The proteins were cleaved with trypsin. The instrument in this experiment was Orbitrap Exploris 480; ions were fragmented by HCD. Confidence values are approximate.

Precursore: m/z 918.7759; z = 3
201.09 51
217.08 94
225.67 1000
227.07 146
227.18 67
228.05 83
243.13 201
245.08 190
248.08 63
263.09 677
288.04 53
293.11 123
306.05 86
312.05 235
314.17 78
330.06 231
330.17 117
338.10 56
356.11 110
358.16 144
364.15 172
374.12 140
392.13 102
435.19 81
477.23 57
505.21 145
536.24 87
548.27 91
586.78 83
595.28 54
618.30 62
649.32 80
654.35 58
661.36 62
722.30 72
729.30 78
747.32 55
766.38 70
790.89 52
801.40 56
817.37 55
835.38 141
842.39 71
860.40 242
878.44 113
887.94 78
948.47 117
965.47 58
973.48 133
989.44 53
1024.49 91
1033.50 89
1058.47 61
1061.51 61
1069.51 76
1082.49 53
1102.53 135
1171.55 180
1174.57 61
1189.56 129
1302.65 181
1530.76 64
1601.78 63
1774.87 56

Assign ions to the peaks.
  263.09 y2 +DE
  392.13 y3 +E
  505.21 y4 +L
  618.30 y5 +L
  860.40 b8
  973.48 b9 +L
  1102.53 b10 +E
  1189.56 b11 +S
  595.28 b11(2+)
  1302.65 b12 +L
  1530.76 b14 +LD
  1601.78 b15 +A
  801.40 b15(2+)
  1033.50 b19(2+)
  245.08 y2-18
  374.12 y3-18
  842.39 b8-18
  1171.55 b11-18
  878.44 b17-18(2+)
  1024.49 b19-18(2+)
  314.17 internal EAL
  330.17 internal SEL
  358.16 internal LED
  364.15 internal AYE
  435.19 internal AYEA
  477.23 internal YEAL

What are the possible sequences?
IKASDESELESLLDATAYEALLEDE
Probability: 99%

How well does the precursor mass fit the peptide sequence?
Calculation gives m/z 918.7746, hence an error of +1.5 ppm.

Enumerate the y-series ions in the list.
y2, y3, y4 and y5.